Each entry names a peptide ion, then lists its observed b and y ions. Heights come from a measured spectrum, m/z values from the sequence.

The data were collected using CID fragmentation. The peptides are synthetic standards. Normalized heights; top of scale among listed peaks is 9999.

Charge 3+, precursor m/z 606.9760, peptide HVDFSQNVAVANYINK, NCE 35
```
261.156 / 1200 = y2
352.162 / 100 = b3
357.664 / 500 = b6(2+)
374.240 / 800 = y3
411.229 / 1300 = y7(2+)
414.685 / 3999 = b7(2+)
446.748 / 2099 = y8(2+)
464.220 / 8598 = b8(2+)
496.282 / 400 = y9(2+)
499.230 / 1000 = b4
499.738 / 6000 = b9(2+)
537.303 / 800 = y4
549.272 / 9999 = b10(2+)
553.304 / 500 = y10(2+)
584.791 / 2199 = b11(2+)
586.262 / 1700 = b5
617.333 / 300 = y11(2+)
641.812 / 800 = b12(2+)
651.346 / 3100 = y5
660.849 / 200 = y12(2+)
714.321 / 1600 = b6
722.383 / 7001 = y6
723.344 / 6498 = b13(2+)
734.383 / 300 = y13(2+)
779.886 / 6401 = b14(2+)
791.897 / 300 = y14(2+)
821.452 / 4599 = y7
828.363 / 4399 = b7
836.908 / 2900 = b15(2+)
841.431 / 300 = y15(2+)
892.489 / 8500 = y8
927.432 / 1800 = b8
991.557 / 400 = y9
998.469 / 1800 = b9
1097.537 / 200 = b10
```

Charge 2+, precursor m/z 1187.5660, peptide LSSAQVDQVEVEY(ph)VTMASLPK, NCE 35
```
357.250 / 600 = y3
359.193 / 200 = b4
444.282 / 2300 = y4
487.251 / 1100 = b5
515.319 / 3000 = y5
586.320 / 1500 = b6
646.359 / 2099 = y6
659.312 / 200 = y11(2+)
701.346 / 1300 = b7
747.407 / 4599 = y7
829.405 / 1200 = b8
837.396 / 300 = y14(2+)
846.475 / 1999 = y8
894.910 / 1000 = y15(2+)
928.473 / 4099 = b9
944.444 / 1100 = y16(2+)
1008.473 / 1300 = y17(2+)
1043.992 / 2500 = y18(2+)
1057.516 / 2500 = b10
1087.508 / 300 = y19(2+)
1089.505 / 5097 = y9
1131.024 / 1700 = y20(2+)
1156.584 / 5200 = b11
1218.548 / 3798 = y10
1285.627 / 700 = b12
1317.616 / 6401 = y11
1446.659 / 1300 = y12
1528.657 / 1500 = b13
1545.727 / 5698 = y13
1627.725 / 1200 = b14
1728.773 / 400 = b15
1788.812 / 9999 = y15
1859.813 / 1300 = b16
1887.881 / 2400 = y16
1930.850 / 900 = b17
```

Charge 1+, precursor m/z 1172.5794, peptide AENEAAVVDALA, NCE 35
```
685.315 / 600 = b7
784.384 / 900 = b8
899.411 / 600 = b9
970.448 / 3100 = b10
1083.532 / 9999 = b11
```

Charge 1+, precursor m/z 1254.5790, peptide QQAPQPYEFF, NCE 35
```
425.214 / 100 = b4
553.273 / 400 = b5
702.313 / 5800 = y5
813.389 / 400 = b7
927.425 / 9999 = y7
942.432 / 1500 = b8
998.462 / 3501 = y8
1089.500 / 1600 = b9
1126.520 / 200 = y9
```

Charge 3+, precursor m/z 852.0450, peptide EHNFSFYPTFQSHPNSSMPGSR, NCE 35
```
267.109 / 300 = b2
381.152 / 600 = b3
416.225 / 600 = y4
466.716 / 200 = y9(2+)
528.220 / 500 = b4
535.246 / 200 = y10(2+)
547.266 / 200 = y5
562.246 / 300 = b9(2+)
578.762 / 1000 = y11(2+)
615.252 / 400 = b5
634.298 / 400 = y6
642.791 / 500 = y12(2+)
699.809 / 200 = b11(2+)
716.325 / 400 = y13(2+)
721.330 / 800 = y7
743.325 / 300 = b12(2+)
762.321 / 600 = b6
766.849 / 200 = y14(2+)
811.855 / 500 = b13(2+)
815.376 / 9501 = y15(2+)
835.373 / 1000 = y8
896.907 / 6899 = y16(2+)
917.403 / 100 = b15(2+)
925.384 / 800 = b7
932.425 / 1899 = y9
960.919 / 100 = b16(2+)
970.441 / 5800 = y17(2+)
1004.435 / 200 = b17(2+)
1013.957 / 9999 = y18(2+)
1069.484 / 500 = y10
1087.492 / 4299 = y19(2+)
1123.484 / 100 = b9
1144.513 / 7001 = y20(2+)
1156.516 / 200 = y11
1190.508 / 100 = b21(2+)
1213.043 / 200 = y21(2+)
1284.575 / 100 = y12
1485.643 / 100 = b12
1629.744 / 100 = y15
```

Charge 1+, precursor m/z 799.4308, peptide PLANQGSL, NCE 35
```
282.181 / 1208 = b3
396.224 / 6152 = b4
404.214 / 1648 = y4
518.257 / 5493 = y5
524.283 / 9999 = b5
581.304 / 1977 = b6
589.294 / 5825 = y6
668.336 / 4834 = b7
702.378 / 1099 = y7
```

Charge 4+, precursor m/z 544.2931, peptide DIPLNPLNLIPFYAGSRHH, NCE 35
```
229.118 / 500 = b2
357.842 / 200 = y9(3+)
487.733 / 500 = y8(2+)
536.269 / 1300 = y4
553.298 / 200 = b5
592.802 / 100 = y10(2+)
593.290 / 200 = y5
649.344 / 9999 = y11(2+)
706.365 / 3100 = y12(2+)
762.907 / 200 = y13(2+)
763.435 / 100 = b7
```

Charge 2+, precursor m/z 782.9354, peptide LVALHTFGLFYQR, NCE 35
```
284.197 / 704 = b3
303.178 / 141 = y2
391.732 / 282 = b7(2+)
397.281 / 282 = b4
420.242 / 141 = b8(2+)
465.745 / 282 = y7(2+)
466.241 / 845 = y3
516.269 / 704 = y8(2+)
534.340 / 2113 = b5
584.799 / 2534 = y9(2+)
613.309 / 1831 = y4
631.850 / 282 = b11(2+)
635.388 / 2817 = b6
641.341 / 845 = y10(2+)
676.859 / 3942 = y11(2+)
726.393 / 1831 = y5
783.415 / 282 = y6
839.477 / 704 = b8
930.483 / 3942 = y7
952.561 / 1691 = b9
1031.531 / 9999 = y8
1099.630 / 704 = b10
1168.590 / 4787 = y9
1262.693 / 563 = b11
1281.674 / 282 = y10
1352.711 / 704 = y11
1390.752 / 845 = b12
```

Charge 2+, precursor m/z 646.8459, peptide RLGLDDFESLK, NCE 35
```
260.197 / 1000 = y2
270.192 / 400 = b2
312.174 / 300 = y5(2+)
327.214 / 200 = b3
347.229 / 3401 = y3
409.214 / 300 = b7(2+)
440.298 / 800 = b4
473.735 / 300 = b8(2+)
476.271 / 500 = y4
483.743 / 300 = y8(2+)
517.251 / 600 = b9(2+)
555.325 / 5800 = b5
573.793 / 600 = b10(2+)
623.340 / 7201 = y5
670.352 / 9999 = b6
738.367 / 3601 = y6
817.420 / 2400 = b7
853.394 / 400 = y7
946.463 / 5898 = b8
966.478 / 100 = y8
1023.499 / 600 = y9
1033.495 / 4599 = b9
1136.583 / 700 = y10
1146.579 / 5400 = b10
```

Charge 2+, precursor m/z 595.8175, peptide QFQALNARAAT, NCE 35
```
276.134 / 800 = b2
404.193 / 700 = b3
418.241 / 1300 = y4
458.254 / 900 = y9(2+)
465.251 / 1000 = b8(2+)
475.230 / 1300 = b4
489.278 / 1500 = y5
500.770 / 3501 = b9(2+)
531.788 / 800 = y10(2+)
536.288 / 9999 = b10(2+)
588.314 / 900 = b5
603.321 / 2199 = y6
702.357 / 600 = b6
716.405 / 1999 = y7
773.394 / 800 = b7
787.442 / 1999 = y8
915.501 / 500 = y9
929.495 / 1600 = b8
1000.532 / 800 = b9
1071.569 / 500 = b10
```

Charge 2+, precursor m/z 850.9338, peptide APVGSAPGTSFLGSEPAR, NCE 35
```
325.187 / 200 = b4
343.209 / 500 = y3
412.219 / 300 = b5
472.251 / 200 = y4
483.256 / 1300 = b6
559.283 / 200 = y5
609.809 / 900 = y12(2+)
616.305 / 1000 = y6
645.328 / 400 = y13(2+)
729.389 / 500 = y7
738.378 / 200 = b9
766.889 / 200 = y16(2+)
815.415 / 800 = y17(2+)
876.457 / 400 = y8
963.489 / 700 = y9
1064.537 / 300 = y10
1085.563 / 200 = b12
1121.559 / 400 = y11
1218.611 / 9999 = y12
1289.648 / 900 = y13
1358.659 / 300 = b15
1376.680 / 400 = y14
1433.702 / 800 = y15
1532.770 / 200 = y16
```

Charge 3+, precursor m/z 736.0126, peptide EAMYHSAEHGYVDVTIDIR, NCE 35
```
288.203 / 4699 = y2
332.127 / 300 = b3
358.719 / 700 = y6(2+)
360.145 / 3200 = b6(2+)
403.230 / 200 = y3
460.184 / 100 = b8(2+)
516.314 / 400 = y4
528.714 / 400 = b9(2+)
557.225 / 1300 = b10(2+)
575.809 / 300 = y10(2+)
617.362 / 1600 = y5
632.250 / 500 = b5
638.756 / 2199 = b11(2+)
644.338 / 900 = y11(2+)
688.290 / 1899 = b12(2+)
708.859 / 800 = y12(2+)
716.430 / 1400 = y6
719.282 / 700 = b6
744.378 / 200 = y13(2+)
745.804 / 1300 = b13(2+)
787.894 / 1700 = y14(2+)
790.319 / 200 = b7
795.338 / 1600 = b14(2+)
831.457 / 3300 = y7
845.862 / 900 = b15(2+)
856.424 / 2500 = y15(2+)
902.404 / 400 = b16(2+)
919.361 / 400 = b8
930.525 / 2199 = y8
937.955 / 1700 = y16(2+)
959.917 / 9999 = b17(2+)
1003.475 / 800 = y17(2+)
1038.994 / 400 = y18(2+)
1056.420 / 300 = b9
1093.589 / 700 = y9
1150.610 / 1000 = y10
1276.505 / 200 = b11
1287.669 / 200 = y11
1375.574 / 200 = b12
```

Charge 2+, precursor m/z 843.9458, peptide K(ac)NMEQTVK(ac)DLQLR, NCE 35
```
285.156 / 900 = b2
288.203 / 900 = y2
416.196 / 3501 = b3
529.346 / 2500 = y4
545.239 / 1200 = b4
644.373 / 5800 = y5
673.297 / 1300 = b5
701.872 / 200 = y11(2+)
756.890 / 500 = b12(2+)
758.893 / 200 = y12(2+)
774.345 / 800 = b6
814.478 / 9999 = y6
873.413 / 1600 = b7
913.547 / 2800 = y7
1014.594 / 4099 = y8
1043.519 / 1800 = b8
1142.653 / 3100 = y9
1158.546 / 1500 = b9
1271.695 / 3899 = y10
1399.689 / 1300 = b11
1402.736 / 1899 = y11
1512.773 / 1100 = b12
1516.779 / 200 = y12
```